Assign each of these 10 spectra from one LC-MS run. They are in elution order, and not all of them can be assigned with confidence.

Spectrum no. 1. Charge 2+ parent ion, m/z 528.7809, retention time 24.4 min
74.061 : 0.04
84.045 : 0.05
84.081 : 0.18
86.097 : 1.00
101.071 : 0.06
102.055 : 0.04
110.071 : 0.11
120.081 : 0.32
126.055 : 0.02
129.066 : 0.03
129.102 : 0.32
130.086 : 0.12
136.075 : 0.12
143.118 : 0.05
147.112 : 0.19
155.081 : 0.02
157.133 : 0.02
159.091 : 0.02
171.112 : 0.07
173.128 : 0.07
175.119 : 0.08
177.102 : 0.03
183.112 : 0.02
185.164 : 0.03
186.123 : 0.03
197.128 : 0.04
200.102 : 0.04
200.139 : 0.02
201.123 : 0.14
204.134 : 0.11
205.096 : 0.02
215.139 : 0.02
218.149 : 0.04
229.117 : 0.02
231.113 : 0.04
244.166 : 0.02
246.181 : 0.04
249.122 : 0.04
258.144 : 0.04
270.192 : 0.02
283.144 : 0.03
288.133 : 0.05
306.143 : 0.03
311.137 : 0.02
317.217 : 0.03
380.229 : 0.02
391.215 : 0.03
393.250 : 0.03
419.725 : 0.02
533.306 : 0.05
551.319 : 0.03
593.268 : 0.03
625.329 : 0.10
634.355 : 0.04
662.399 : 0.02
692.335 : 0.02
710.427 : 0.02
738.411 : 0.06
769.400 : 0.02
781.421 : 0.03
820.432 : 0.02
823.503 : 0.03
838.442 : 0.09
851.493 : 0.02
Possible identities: {"(cam)-LGFMSAFVK": "low, 60%", "LGFM(cam)SAFVK": "very low, 10%", "anything else": "very low, 30%"}
The fragments leave the site open.
Assignments for the first candidate: 84.081 imm(K-17), 86.097 imm(L/I), 120.081 imm(F), 129.102 y1-18, 130.086 y1-17, 143.118 a1, 147.112 y1, 171.112 b1, 177.102 int GF-28, 200.139 a2, 205.096 int GF, 246.181 y2, 288.133 int SAF-18, 306.143 int SAF, 393.250 y3, 533.306 y5-18, 551.319 y5, 593.268 b5

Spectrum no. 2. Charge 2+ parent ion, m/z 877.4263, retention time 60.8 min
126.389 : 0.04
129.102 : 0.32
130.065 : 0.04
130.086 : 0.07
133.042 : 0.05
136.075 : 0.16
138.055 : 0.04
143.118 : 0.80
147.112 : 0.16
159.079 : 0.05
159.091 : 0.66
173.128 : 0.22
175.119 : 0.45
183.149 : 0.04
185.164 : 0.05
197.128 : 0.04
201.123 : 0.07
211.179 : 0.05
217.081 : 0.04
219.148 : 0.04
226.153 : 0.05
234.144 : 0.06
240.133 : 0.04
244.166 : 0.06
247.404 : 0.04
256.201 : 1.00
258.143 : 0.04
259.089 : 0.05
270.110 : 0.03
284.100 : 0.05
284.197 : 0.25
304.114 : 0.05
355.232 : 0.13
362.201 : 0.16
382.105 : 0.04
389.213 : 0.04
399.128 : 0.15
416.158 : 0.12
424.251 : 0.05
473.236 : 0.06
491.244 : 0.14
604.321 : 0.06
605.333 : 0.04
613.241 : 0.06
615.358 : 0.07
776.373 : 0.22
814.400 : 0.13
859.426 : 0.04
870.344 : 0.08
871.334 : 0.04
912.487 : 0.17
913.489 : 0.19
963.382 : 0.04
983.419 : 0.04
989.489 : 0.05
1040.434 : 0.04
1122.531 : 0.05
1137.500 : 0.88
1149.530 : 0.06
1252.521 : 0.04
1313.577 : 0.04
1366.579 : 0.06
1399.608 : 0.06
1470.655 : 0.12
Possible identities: {"(cam)-LIASYC(cam)NVGDIEGASK": "medium, 70%", "anything else": "very low, 30%"}
Assignments: 129.102 y1-18, 130.086 y1-17, 133.042 imm(C(cam)), 136.075 imm(Y), 143.118 a1, 147.112 y1, 234.144 y2, 256.201 a2, 284.197 b2, 355.232 b3, 362.201 y4, 424.251 b4-18, 473.236 y5-18, 491.244 y5, 604.321 y6, 605.333 b5, 776.373 y8, 989.489 y10, 1149.530 y11, 1399.608 y13, 1470.655 y14

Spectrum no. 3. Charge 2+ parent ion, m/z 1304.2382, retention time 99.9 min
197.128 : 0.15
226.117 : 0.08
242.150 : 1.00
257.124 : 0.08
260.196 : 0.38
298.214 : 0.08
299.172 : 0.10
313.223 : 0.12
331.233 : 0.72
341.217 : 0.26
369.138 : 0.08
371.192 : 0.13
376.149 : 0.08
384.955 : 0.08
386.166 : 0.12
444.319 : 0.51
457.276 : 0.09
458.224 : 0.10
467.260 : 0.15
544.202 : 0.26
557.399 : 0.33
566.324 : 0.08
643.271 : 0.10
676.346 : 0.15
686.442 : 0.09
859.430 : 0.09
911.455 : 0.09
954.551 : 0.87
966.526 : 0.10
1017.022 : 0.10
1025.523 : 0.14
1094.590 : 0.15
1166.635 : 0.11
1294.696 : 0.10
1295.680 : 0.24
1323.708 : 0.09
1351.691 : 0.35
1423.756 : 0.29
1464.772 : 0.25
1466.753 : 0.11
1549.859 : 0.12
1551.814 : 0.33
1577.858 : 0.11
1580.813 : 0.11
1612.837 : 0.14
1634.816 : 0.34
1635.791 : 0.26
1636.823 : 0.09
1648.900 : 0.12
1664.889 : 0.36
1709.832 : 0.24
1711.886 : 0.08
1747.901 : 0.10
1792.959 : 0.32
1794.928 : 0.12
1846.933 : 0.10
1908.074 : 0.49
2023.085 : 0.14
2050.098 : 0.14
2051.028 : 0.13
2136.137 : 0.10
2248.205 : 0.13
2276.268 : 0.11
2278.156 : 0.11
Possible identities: {"GALVGSVDPTLREQQLQQELLALK selected as M+1": "high, 99%"}
Protein match: Histone deacetylase 5 (HDAC5, Q9UQL6)
Assignments: 242.150 b3, 257.124 int QQ, 260.196 y2, 298.214 int LLA, 313.223 y3-18, 331.233 y3, 341.217 b4, 371.192 int QEL, 386.166 int EQQ, 444.319 y4, 467.260 b6-18, 557.399 y5, 566.324 b7-18, 686.442 y6, 954.551 y16^2, 1017.022 b19-17^2, 1025.523 b19^2, 1166.635 b12, 1295.680 b13, 1423.756 b14, 1551.814 b15, 1664.889 b16, 1792.959 b17, 1908.074 y16, 2023.085 y17, 2248.205 y20-18, 2276.268 b21

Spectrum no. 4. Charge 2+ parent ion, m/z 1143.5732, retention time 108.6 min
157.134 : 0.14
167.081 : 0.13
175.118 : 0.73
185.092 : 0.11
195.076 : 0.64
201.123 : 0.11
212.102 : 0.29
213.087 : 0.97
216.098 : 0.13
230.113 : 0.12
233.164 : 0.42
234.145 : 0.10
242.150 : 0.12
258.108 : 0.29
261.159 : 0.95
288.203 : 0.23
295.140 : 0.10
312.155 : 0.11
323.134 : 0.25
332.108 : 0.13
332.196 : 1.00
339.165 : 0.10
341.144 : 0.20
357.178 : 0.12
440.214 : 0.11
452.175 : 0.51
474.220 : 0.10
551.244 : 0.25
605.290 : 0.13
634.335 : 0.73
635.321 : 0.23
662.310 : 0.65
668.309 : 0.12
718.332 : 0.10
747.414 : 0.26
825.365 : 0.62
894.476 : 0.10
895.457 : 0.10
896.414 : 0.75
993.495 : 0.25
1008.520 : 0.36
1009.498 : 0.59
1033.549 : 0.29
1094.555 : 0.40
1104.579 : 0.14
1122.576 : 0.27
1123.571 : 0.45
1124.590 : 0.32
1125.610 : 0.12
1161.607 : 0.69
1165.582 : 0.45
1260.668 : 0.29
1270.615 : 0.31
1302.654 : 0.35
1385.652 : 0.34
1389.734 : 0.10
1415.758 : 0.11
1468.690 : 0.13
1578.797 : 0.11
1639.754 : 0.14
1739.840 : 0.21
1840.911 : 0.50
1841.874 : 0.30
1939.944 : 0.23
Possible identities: {"FLAITTDC(cam)LQ(deam)LLAYGNQESK": "low, 45%", "FLAITTDC(cam)LQ(deam)ILAYGNQESK": "very low, 25%", "FLAITTDC(cam)LQLLAYGNQESK selected as M+1": "very low, 25%"}
Assignments for the first candidate: 233.164 a2, 234.145 y2, 261.159 b2, 332.196 b3, 474.220 y4-17, 605.290 y5, 662.310 y6, 825.365 y7, 896.414 y8, 1009.498 y9, 1104.579 y10-18, 1122.576 y10, 1639.754 y14, 1841.874 y16

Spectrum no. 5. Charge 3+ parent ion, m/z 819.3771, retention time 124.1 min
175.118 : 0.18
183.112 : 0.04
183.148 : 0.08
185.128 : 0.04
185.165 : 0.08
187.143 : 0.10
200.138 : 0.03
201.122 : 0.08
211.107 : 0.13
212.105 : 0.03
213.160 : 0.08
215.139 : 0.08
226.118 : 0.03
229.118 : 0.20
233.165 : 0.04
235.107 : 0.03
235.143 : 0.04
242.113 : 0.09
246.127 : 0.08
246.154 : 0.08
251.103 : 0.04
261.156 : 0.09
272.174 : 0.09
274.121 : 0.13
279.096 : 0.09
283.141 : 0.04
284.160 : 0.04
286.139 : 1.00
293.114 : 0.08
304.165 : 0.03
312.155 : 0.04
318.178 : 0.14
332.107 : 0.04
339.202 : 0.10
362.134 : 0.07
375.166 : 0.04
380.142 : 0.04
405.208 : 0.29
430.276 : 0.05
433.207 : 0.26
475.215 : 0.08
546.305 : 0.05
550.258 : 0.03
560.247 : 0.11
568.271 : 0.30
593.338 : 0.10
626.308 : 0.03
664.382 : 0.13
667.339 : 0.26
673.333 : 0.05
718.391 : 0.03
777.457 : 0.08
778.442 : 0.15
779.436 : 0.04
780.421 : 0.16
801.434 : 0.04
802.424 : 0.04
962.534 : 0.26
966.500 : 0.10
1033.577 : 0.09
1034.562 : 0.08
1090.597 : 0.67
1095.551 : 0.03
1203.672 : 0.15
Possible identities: {"YDTLC(cam)ISDEVYEWLVYSGNK selected as M+2": "high, 99%"}
Protein match: Kynurenine--oxoglutarate transaminase 3 (KYAT3, Q6YP21)
Assignments: 251.103 a2, 261.156 y2, 279.096 b2, 318.178 y3, 332.107 int SDE, 362.134 b3-18, 375.166 int TLC(cam), 380.142 b3, 405.208 y4, 475.215 b4-18, 550.258 y5-18, 568.271 y5, 667.339 y6, 780.421 y7, 966.500 y8, 1095.551 y9

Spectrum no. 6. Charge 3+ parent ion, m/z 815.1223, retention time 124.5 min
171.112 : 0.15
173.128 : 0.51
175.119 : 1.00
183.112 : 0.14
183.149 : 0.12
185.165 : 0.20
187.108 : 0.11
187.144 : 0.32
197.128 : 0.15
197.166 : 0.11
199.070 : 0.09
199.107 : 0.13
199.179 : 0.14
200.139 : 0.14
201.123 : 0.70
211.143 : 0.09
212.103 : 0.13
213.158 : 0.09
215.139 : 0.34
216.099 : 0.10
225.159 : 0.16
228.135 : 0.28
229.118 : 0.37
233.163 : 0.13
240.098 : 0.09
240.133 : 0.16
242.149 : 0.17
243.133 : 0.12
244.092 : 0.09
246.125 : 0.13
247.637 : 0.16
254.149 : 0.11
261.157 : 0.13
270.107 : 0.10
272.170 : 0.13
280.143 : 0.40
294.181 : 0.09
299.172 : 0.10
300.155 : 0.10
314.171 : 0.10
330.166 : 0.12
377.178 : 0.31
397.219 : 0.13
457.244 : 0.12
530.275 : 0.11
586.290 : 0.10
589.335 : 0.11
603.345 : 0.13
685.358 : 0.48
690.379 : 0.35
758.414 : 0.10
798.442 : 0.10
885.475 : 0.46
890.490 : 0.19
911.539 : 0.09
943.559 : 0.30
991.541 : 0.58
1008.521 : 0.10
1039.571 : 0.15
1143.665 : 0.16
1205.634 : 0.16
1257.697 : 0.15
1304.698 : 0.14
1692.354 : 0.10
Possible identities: {"SWKPWLLAGVVDVTSLSLLSDR selected as M+1": "high, 99%"}
Protein match: Peroxisomal membrane protein PEX16 (PEX16, Q9Y5Y5)
Assignments: 175.119 y1, 228.135 int AGV, 242.149 int LAG, 246.125 a2, 314.171 int VVD, 377.178 y3, 603.345 y5, 690.379 y6, 890.490 y8, 991.541 y9, 1039.571 b9, 1205.634 y11, 1304.698 y12

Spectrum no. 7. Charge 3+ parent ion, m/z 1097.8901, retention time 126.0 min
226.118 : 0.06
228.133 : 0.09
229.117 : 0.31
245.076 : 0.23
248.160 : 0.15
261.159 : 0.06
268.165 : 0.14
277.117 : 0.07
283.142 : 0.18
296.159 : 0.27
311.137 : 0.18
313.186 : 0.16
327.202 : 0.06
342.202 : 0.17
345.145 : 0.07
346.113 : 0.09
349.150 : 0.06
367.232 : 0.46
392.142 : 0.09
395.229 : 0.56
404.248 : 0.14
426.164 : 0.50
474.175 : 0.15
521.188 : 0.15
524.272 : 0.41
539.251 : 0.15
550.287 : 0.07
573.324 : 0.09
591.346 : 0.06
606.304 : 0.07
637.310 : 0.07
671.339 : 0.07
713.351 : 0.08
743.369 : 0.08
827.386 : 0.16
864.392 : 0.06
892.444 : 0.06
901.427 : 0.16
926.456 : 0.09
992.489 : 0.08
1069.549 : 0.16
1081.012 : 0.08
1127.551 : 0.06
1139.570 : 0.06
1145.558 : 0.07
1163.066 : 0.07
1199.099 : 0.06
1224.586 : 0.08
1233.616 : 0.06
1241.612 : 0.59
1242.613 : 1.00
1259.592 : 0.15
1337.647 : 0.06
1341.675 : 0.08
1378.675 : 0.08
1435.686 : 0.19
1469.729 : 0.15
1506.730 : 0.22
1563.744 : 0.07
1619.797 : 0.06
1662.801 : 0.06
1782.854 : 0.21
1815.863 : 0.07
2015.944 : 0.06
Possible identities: {"FYDLLAQQAILSLESEQVPLMSAHWC(cam)LK selected as M+1": "medium, 80%", "anything else": "very low, 20%"}
Assignments: 283.142 a2, 311.137 b2, 313.186 int LAQ, 342.202 int DLL, 426.164 b3, 539.251 b4, 606.304 y4, 637.310 int PLMSAH, 671.339 y11^2, 743.369 y5, 901.427 y7, 1127.551 y9-18, 1145.558 y9, 1224.586 y10-18, 1242.613 y10, 1341.675 y11, 1469.729 y12, 1563.744 b27-18^2

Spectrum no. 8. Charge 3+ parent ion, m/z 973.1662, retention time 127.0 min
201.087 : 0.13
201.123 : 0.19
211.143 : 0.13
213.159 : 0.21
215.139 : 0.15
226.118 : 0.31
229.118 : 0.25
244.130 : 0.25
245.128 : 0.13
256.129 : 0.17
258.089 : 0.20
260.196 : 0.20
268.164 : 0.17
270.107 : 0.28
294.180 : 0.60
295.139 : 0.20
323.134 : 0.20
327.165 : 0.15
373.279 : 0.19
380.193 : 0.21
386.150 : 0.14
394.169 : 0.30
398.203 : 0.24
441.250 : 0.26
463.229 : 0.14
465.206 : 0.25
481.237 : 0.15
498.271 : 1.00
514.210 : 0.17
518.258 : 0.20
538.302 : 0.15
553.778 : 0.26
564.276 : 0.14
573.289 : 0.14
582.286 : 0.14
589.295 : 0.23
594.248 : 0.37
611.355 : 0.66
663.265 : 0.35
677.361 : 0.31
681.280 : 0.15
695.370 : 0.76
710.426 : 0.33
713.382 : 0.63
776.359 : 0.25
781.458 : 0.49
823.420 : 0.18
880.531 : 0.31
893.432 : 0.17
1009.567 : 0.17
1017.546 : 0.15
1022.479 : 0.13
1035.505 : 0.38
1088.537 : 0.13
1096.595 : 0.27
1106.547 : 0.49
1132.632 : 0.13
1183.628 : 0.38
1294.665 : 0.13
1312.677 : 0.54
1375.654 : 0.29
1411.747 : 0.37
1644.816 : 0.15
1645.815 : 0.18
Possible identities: {"TGPAAT(-h2o)TLPDGAAAESLVESSEVAVIGFFK": "medium, 80%", "TGPAATT(-h2o)LPDGAAAESLVESSEVAVIGFFK": "very low, 10%"}
The fragments leave the site open.
Protein match: Protein disulfide-isomerase (P4HB, P07237)
Assignments for the first candidate: 201.087 int AE, 201.123 int SL, 211.143 int LP, 213.159 int LV, 215.139 int TL, 226.118 int GPA, 229.118 int VE, 256.129 b3, 270.107 int PDG, 294.180 y2, 327.165 b4, 380.193 b5-18, 398.203 b5, 441.250 y3, 463.229 b6-18, 481.237 b6, 498.271 y4, 564.276 b7-18, 582.286 b7, 611.355 y5, 677.361 b8-18, 695.370 b8, 710.426 y6, 781.458 y7, 880.531 y8, 1009.567 y9, 1035.505 b12, 1088.537 b13-18, 1096.595 y10, 1106.547 b13, 1183.628 y11, 1294.665 y12-18, 1312.677 y12, 1375.654 b16-18, 1411.747 y13

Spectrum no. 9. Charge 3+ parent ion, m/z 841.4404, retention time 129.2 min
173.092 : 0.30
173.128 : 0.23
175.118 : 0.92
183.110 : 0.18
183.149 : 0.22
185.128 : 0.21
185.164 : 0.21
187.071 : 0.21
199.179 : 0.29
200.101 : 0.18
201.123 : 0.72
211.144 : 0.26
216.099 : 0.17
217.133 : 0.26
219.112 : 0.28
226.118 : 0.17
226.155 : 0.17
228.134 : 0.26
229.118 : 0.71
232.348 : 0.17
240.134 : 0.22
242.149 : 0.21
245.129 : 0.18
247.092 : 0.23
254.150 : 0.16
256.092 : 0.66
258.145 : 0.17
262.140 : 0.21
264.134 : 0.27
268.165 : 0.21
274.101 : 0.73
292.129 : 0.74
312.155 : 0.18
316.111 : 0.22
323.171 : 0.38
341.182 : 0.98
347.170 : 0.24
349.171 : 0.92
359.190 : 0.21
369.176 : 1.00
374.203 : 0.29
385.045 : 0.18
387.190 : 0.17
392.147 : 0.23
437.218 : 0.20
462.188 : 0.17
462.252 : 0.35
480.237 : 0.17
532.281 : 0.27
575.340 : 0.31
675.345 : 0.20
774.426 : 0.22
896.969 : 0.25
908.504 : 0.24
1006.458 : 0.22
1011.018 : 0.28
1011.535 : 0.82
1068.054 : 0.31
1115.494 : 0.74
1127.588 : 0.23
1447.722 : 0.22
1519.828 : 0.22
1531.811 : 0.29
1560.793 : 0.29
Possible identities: {"EGSIILDAIREYEEVEVLLSDK selected as M+2": "fairly high, 90%"}
Protein match: ER degradation-enhancing alpha-mannosidase-like protein 3 (EDEM3, Q9BZQ6)
Assignments: 187.071 b2, 240.134 int GSI-18, 256.092 b3-18, 258.145 int GSI, 262.140 y2, 274.101 b3, 349.171 y3, 359.190 a4, 369.176 b4-18, 387.190 b4, 462.252 y4, 575.340 y5, 896.969 y15^2, 1011.018 y17^2

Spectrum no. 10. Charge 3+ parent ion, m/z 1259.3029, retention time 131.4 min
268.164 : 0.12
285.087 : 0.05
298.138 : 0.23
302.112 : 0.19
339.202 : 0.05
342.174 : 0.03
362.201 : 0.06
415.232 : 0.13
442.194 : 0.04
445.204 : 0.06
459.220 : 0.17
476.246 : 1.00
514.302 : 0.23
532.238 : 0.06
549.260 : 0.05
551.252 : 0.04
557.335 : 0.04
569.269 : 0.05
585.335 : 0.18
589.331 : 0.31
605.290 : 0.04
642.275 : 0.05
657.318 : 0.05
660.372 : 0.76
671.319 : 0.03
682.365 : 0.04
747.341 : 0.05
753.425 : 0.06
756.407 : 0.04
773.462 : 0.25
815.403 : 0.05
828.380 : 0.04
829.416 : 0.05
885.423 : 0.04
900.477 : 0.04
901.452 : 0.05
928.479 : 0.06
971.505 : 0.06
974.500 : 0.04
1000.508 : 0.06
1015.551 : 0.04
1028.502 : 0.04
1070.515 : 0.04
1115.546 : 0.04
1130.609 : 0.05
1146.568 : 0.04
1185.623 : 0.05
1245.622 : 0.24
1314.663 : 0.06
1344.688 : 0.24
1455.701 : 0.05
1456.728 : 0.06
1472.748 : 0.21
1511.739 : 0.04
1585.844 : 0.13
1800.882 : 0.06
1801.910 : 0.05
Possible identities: {"WDIPGIFVASVEAGSPAEFSQLQVDDEIIAINNTK selected as M+2": "fairly high, 90%", "WDIPGIFVASVEAGSPAEFSQ(deam)LQVDDEIIAINNTK selected as M+1": "very low, 10%"}
A deamidated peptide is hard to tell from a heavier isotope of the unmodified one.
Protein match: LIM domain only protein 7 (LMO7, Q8WWI1)
Assignments for the first candidate: 268.164 int IPG, 298.138 int PAE, 302.112 b2, 342.174 int INN, 362.201 y3, 415.232 int PGIF, 445.204 int PAEF, 459.220 y4-17, 476.246 y4, 514.302 int PGIFV, 532.238 int PAEFS, 551.252 b5-18, 569.269 b5, 585.335 int PGIFVA, 589.331 y5, 660.372 y6, 682.365 b6, 773.462 y7, 829.416 b7, 928.479 b8, 974.500 y17^2, 1130.609 y10, 1185.623 b11, 1245.622 y11, 1314.663 b12, 1344.688 y12, 1472.748 y13, 1511.739 b15-18, 1585.844 y14

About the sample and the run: Organism of origin: Homo sapiens. Sample details: strain: VM-CUB-1; material: cultured cells; genotype: HDAC5 overexpression (lentiviral); health: urothelial carcinoma; medium: DMEM GlutaMAX with 10% fetal calf serum. Digestion of the proteins employed trypsin. Instrument used: Q Exactive. Fragmentation used: HCD.